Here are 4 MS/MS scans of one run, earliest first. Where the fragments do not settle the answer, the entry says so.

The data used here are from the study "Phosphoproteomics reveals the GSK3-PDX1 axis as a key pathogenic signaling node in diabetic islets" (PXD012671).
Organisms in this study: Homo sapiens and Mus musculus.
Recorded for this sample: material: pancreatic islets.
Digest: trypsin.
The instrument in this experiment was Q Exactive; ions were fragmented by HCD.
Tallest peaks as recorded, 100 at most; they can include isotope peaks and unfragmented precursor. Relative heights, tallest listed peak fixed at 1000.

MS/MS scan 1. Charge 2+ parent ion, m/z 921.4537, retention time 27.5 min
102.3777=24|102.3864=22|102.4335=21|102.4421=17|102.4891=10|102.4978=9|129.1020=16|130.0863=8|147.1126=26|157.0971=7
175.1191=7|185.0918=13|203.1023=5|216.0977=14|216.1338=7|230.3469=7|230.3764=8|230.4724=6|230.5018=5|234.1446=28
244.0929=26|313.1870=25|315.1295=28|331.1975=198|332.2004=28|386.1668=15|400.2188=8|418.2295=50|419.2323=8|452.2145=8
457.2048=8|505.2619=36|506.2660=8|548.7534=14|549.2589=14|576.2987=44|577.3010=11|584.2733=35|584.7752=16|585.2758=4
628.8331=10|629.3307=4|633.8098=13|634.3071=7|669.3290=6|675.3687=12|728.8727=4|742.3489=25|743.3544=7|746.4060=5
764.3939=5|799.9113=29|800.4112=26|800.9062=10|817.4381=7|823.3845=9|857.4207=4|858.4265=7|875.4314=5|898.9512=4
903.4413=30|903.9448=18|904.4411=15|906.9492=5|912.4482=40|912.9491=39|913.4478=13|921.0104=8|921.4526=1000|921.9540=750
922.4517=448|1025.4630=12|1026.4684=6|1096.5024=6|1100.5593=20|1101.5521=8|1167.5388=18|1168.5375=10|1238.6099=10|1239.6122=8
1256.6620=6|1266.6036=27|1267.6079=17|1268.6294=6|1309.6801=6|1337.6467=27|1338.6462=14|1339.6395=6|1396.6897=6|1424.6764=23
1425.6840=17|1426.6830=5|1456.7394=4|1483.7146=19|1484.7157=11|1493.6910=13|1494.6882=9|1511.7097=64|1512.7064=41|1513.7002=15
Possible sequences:
- (cam)-GEAAAERPGEAAVASSPSK (45%)
- GE(cam)AAAERPGEAAVASSPSK (15%)
- something unlisted (40%)
Positional isomers that this scan does not fully resolve.
Peak labels under the best match:
129.1020: y1-18
130.0863: y1-17
147.1126: y1
157.0971: internal-SP-28
185.0918: internal-SP
216.0977: a2
216.1338: y2-18
234.1446: y2
244.0929: b2
313.1870: y3-18
315.1295: b3
331.1975: y3
332.2004: y3 isotope
386.1668: b4
400.2188: y4-18
418.2295: y4
419.2323: y4 isotope
457.2048: b5
505.2619: y5
506.2660: y5 isotope
548.7534: b11^2+
549.2589: b11^2+ isotope
576.2987: y6
577.3010: y6 isotope
584.2733: b12^2+
584.7752: b12^2+ isotope
585.2758: b12^2+ 2nd isotope
628.8331: y13^2+
629.3307: y13^2+ isotope
633.8098: b13^2+
634.3071: b13^2+ isotope
669.3290: b14^2+
675.3687: y7
728.8727: y15^2+
742.3489: b7
743.3544: b7 isotope
746.4060: y8
764.3939: y16^2+
799.9113: y17^2+
800.4112: y17^2+ isotope
800.9062: y17^2+ 2nd isotope
817.4381: y9
912.4482: precursor-18^2+
912.9491: precursor-18^2+ isotope
913.4478: precursor-18^2+ 2nd isotope
921.4526: precursor^2+
921.9540: precursor^2+ isotope
922.4517: precursor^2+ 2nd isotope
1025.4630: b10
1026.4684: b10 isotope
1096.5024: b11
1100.5593: y12
1167.5388: b12
1168.5375: b12 isotope
1238.6099: a13
1239.6122: a13 isotope
1256.6620: y13
1266.6036: b13
1267.6079: b13 isotope
1337.6467: b14
1338.6462: b14 isotope
1339.6395: b14 2nd isotope
1396.6897: a15
1424.6764: b15
1425.6840: b15 isotope
1426.6830: b15 2nd isotope
1456.7394: y15
1483.7146: a16
1484.7157: a16 isotope
1493.6910: b16-18
1494.6882: b16-18 isotope
1511.7097: b16
1512.7064: b16 isotope
1513.7002: b16 2nd isotope

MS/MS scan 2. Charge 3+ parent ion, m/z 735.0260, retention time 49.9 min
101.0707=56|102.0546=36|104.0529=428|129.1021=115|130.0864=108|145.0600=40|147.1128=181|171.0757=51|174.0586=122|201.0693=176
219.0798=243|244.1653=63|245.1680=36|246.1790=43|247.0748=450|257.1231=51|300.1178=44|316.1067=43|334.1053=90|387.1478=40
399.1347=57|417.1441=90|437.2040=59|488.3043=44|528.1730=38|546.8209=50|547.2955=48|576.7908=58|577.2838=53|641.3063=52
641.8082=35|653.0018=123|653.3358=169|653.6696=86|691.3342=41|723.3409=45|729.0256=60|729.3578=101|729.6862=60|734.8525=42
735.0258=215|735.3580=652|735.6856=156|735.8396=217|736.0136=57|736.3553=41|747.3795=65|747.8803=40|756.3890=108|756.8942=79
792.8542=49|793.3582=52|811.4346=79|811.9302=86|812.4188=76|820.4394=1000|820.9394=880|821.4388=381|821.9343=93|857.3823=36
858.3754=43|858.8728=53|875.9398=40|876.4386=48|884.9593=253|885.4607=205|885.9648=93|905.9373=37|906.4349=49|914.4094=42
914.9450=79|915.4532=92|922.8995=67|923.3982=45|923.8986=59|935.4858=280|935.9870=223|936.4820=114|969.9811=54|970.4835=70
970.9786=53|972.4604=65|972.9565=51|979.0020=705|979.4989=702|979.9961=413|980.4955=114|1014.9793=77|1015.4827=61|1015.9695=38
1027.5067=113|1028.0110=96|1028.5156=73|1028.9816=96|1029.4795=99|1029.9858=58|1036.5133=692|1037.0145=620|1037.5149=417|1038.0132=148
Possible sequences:
- MDSTEPAYSEK(me3)RYDEIVK (85%)
- something unlisted (15%)
Error: +2.1 ppm; Bonds covered: 10 of 17
Peak labels:
102.0546: E immonium
104.0529: M immonium
129.1021: y1-18
130.0864: y1-17
147.1128: y1
219.0798: a2
246.1790: y2
247.0748: b2
334.1053: b3
417.1441: b4-18
488.3043: y4
546.8209: y8^2+
653.0018: y16^3+
653.3358: y16^3+ isotope
653.6696: y16^3+ 2nd isotope
729.0256: precursor-18^3+
729.3578: precursor-17^3+
729.6862: precursor-17^3+ isotope
735.0258: precursor^3+
811.4346: y13-18^2+
811.9302: y13-18^2+ isotope
820.4394: y13^2+
820.9394: y13^2+ isotope
821.4388: y13^2+ 2nd isotope
821.9343: y13^2+ 3rd isotope
858.3754: b14^2+
858.8728: b14^2+ isotope
875.9398: y14-18^2+
876.4386: y14-17^2+
884.9593: y14^2+
885.4607: y14^2+ isotope
885.9648: y14^2+ 2nd isotope
922.8995: b15^2+
923.3982: b15^2+ isotope
923.8986: b15^2+ 2nd isotope
935.4858: y15^2+
935.9870: y15^2+ isotope
936.4820: y15^2+ 2nd isotope
969.9811: y16-18^2+
970.4835: y16-17^2+
970.9786: y16-17^2+ isotope
979.0020: y16^2+
979.4989: y16^2+ isotope
979.9961: y16^2+ 2nd isotope
980.4955: y16^2+ 3rd isotope
1027.5067: y17-18^2+
1028.0110: y17-18^2+ isotope
1028.5156: y17-18^2+ 2nd isotope
1028.9816: b17^2+
1029.4795: b17^2+ isotope
1029.9858: b17^2+ 2nd isotope
1036.5133: y17^2+
1037.0145: y17^2+ isotope
1037.5149: y17^2+ 2nd isotope
1038.0132: y17^2+ 3rd isotope

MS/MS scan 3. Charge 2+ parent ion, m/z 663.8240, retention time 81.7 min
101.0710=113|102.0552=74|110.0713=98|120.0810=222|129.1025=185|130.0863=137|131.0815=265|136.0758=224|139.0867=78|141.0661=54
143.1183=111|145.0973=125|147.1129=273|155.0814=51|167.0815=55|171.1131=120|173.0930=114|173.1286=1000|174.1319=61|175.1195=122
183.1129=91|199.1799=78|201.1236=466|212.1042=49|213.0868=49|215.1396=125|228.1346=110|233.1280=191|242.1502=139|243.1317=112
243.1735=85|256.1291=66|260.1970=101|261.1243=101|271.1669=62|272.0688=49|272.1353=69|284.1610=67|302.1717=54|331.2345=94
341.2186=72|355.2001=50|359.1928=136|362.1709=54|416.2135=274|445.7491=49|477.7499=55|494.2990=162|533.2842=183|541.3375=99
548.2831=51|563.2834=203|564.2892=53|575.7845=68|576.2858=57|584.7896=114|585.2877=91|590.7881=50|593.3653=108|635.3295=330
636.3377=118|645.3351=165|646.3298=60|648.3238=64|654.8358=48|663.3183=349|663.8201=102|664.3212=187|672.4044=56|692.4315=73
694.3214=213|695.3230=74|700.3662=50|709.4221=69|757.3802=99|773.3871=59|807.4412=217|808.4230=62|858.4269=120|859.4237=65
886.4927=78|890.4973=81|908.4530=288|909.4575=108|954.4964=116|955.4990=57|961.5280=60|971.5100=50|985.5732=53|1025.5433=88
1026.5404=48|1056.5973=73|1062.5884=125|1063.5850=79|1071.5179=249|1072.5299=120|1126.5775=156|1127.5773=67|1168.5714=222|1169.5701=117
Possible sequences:
- (cam)-TPYTIMFGPDK (85%)
- something unlisted (15%)
Error: +0.7 ppm; Bonds covered: 8 of 10; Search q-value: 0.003
Peak labels:
120.0810: F immonium
129.1025: y1-18
130.0863: y1-17
131.0815: a1
136.0758: Y immonium
147.1129: y1
228.1346: a2
256.1291: b2
359.1928: y3
362.1709: internal-PYT
416.2135: y4
563.2834: y5
564.2892: y5 isotope
575.7845: y10-18^2+
576.2858: y10-18^2+ isotope
584.7896: y10^2+
585.2877: y10^2+ isotope
663.8201: precursor^2+
694.3214: y6
695.3230: y6 isotope
908.4530: y8
909.4575: y8 isotope
1071.5179: y9
1072.5299: y9 isotope
1168.5714: y10
1169.5701: y10 isotope

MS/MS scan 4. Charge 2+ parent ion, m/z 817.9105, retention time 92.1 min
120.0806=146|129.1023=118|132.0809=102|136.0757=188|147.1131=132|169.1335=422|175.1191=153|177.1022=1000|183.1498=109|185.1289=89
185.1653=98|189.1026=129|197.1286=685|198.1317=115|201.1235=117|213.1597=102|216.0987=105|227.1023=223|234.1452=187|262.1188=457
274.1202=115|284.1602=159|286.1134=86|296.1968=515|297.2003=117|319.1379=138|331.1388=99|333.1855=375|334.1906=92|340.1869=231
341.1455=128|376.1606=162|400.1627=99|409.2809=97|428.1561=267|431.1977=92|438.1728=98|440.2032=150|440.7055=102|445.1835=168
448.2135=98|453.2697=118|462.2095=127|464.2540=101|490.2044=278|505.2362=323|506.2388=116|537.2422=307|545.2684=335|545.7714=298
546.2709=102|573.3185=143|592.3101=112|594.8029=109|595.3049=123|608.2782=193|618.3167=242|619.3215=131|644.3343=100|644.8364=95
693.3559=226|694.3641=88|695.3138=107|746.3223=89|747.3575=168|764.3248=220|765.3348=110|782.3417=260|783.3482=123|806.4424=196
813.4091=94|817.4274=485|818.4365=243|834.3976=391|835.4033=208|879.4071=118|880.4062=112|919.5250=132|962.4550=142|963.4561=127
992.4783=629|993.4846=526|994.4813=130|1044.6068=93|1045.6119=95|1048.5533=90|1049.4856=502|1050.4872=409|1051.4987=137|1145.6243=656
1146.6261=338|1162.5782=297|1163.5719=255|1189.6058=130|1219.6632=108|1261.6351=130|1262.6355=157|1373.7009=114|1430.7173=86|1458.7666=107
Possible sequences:
- (cam)-FGGGNPELLTQMVSK (90%)
Error: -4.2 ppm; Bonds covered: 13 of 14; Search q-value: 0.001
Peak labels:
120.0806: F immonium
129.1023: y1-18
147.1131: y1
177.1022: a1
234.1452: y2
262.1188: b2
286.1134: internal-GGGN
319.1379: b3
340.1869: internal-PEL
341.1455: internal-NPE
376.1606: b4
453.2697: internal-PELL
462.2095: a5
464.2540: y4
490.2044: b5
573.3185: y10^2+
592.3101: y5
693.3559: y6
694.3641: y6 isotope
806.4424: y7
919.5250: y8
1048.5533: y9
1145.6243: y10
1146.6261: y10 isotope
1373.7009: y13
1430.7173: y14